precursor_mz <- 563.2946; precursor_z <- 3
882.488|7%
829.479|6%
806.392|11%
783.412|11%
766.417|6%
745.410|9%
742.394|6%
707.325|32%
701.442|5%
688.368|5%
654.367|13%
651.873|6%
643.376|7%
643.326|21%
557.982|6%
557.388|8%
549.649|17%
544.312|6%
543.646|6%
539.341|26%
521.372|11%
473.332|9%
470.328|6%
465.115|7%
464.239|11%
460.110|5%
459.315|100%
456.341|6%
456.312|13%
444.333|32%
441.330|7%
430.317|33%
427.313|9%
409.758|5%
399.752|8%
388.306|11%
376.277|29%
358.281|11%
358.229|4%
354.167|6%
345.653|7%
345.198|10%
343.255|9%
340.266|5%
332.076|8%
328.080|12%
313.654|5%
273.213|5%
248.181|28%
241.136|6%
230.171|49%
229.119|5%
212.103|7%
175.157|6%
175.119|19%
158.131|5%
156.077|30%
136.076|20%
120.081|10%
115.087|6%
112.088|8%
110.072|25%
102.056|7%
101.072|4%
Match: (tmt)-SM(ox)QDVVEDYK(tmt) - 99%
Mods: a TMT 6/10/11-plex tag on the N-terminus, oxidation on M2 and a TMT 6/10/11-plex tag on K10 | Calculated mass: 1686.8540 Da | Precursor mass error: +4.7 ppm | Share of listed intensity explained: 29% | Backbone bonds with an ion: 7 of 9 | Observed mass: 1686.862 Da
Peaks accounted for:
882.488|7% "unknown"
829.479|6% "unknown"
806.392|11% "b5"
783.412|11% "y4"
766.417|6% "unknown"
745.410|9% "unknown"
742.394|6% "b5-CH4SO"
707.325|32% "b4"
701.442|5% "unknown"
688.368|5% "unknown"
654.367|13% "y3"
651.873|6% "unknown"
643.376|7% "unknown"
643.326|21% "b4-CH4SO"
557.982|6% "unknown"
557.388|8% "unknown"
549.649|17% "unknown"
544.312|6% "unknown"
543.646|6% "unknown"
539.341|26% "y2"
521.372|11% "unknown"
473.332|9% "unknown"
470.328|6% "unknown"
465.115|7% "unknown"
464.239|11% "b2"
460.110|5% "unknown"
459.315|100% "unknown"
456.341|6% "unknown"
456.312|13% "unknown"
444.333|32% "unknown"
441.330|7% "unknown"
430.317|33% "unknown"
427.313|9% "unknown"
409.758|5% "unknown"
399.752|8% "unknown"
388.306|11% "unknown"
376.277|29% "y1"
358.281|11% "unknown"
358.229|4% "unknown"
354.167|6% "unknown"
345.653|7% "unknown"
345.198|10% "unknown"
343.255|9% "unknown"
340.266|5% "unknown"
332.076|8% "unknown"
328.080|12% "unknown"
313.654|5% "unknown"
273.213|5% "unknown"
248.181|28% "unknown"
241.136|6% "unknown"
230.171|49% "tag ion"
229.119|5% "unknown"
212.103|7% "unknown"
175.157|6% "unknown"
175.119|19% "unknown"
158.131|5% "unknown"
156.077|30% "unknown"
136.076|20% "immonium Y"
120.081|10% "unknown"
115.087|6% "unknown"
112.088|8% "unknown"
110.072|25% "unknown"
102.056|7% "immonium E"
101.072|4% "immonium Q"

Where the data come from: Digestion of the proteins employed trypsin. Spectra were acquired on Q Exactive HF.